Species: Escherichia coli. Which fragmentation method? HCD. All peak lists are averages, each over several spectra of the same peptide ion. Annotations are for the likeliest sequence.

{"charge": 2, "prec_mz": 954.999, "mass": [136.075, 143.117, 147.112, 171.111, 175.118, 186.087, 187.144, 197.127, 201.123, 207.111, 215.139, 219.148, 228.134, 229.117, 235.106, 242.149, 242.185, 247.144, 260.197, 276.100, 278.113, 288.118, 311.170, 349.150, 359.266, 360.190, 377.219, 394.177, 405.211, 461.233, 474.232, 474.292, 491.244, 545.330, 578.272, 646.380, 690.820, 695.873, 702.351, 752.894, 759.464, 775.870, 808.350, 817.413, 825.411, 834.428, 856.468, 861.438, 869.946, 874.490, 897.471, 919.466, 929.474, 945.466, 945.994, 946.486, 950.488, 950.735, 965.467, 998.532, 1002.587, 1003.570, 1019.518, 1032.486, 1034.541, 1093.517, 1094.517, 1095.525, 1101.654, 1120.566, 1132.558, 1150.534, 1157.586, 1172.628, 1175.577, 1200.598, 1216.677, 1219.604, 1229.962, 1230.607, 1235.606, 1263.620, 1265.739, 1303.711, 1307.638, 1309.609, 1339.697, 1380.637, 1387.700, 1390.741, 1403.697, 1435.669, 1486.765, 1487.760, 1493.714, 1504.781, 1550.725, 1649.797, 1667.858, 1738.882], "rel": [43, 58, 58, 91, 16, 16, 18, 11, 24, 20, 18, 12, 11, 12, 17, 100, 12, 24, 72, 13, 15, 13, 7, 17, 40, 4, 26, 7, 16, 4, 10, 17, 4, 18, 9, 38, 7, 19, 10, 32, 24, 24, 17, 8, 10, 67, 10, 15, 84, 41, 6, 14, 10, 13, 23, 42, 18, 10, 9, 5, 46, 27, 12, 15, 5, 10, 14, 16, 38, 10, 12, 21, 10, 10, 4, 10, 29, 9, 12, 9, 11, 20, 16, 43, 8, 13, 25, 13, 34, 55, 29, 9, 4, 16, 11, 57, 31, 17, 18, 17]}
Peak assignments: 147.112 = y1, 260.197 = y2, 359.266 = y3, 474.292 = y4, 545.330 = y5, 646.380 = y6, 759.464 = y7, 874.490 = y8, 1002.587 = y9, 1101.654 = y10, 1216.677 = y11, 1303.711 = y12, 1390.741 = y13, 695.873 = y13(2+), 1504.781 = y14, 752.894 = y14(2+), 1667.858 = y15, 834.428 = y15(2+), 1738.882 = y16, 869.946 = y16(2+), 171.111 = b2, 242.149 = b3, 405.211 = b4, 808.350 = b8, 1150.534 = b11, 1263.620 = b12, 1550.725 = b15, 775.870 = b15(2+), 1649.797 = b16, 825.411 = b16(2+), 242.185 = y2-18, 856.468 = y8-18, 1486.765 = y14-18, 1487.760 = y14-17, 861.438 = y16-17(2+), 143.117 = a2, 377.219 = a4, 945.994 = p-18(2+), 946.486 = p-17(2+), 187.144 = internal-IT-28, 197.127 = internal-IT-18, 201.123 = internal-DI-28, 207.111 = internal-AY-28, 215.139 = internal-IT, 229.117 = internal-DI, 235.106 = internal-AY, 278.113 = internal-YN, 288.118 = internal-TAD, 349.150 = internal-AYN, 136.075 = Y immonium
Ranking: {"AVAYNSSDVKDITADVLK": "confident"}
Modifications: none
Chemical formula: C83H137N21O30
From protein: Chaperone protein Skp (skp, P0AEU7)
Protein's organism: Escherichia coli
Residues the ladder does not order: A1-V2